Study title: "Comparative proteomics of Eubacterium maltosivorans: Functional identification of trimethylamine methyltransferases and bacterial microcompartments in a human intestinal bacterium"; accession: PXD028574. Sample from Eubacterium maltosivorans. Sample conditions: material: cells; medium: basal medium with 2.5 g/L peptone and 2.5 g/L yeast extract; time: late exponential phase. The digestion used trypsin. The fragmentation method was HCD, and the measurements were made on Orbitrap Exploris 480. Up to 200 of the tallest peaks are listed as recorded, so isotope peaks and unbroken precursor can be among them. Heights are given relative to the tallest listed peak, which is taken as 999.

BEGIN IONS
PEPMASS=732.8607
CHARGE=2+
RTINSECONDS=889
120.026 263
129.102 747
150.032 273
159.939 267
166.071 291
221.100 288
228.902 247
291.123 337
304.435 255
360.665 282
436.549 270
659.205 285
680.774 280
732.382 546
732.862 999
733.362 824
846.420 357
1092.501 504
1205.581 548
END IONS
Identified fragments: 732.86 p++ | 733.36 p++ 13C | 129.10 y1-H2O | 1205.58 y12 | 1092.50 y11 | 846.42 y9
Possible sequences:
1) KMIDMANAEVGSAK	60%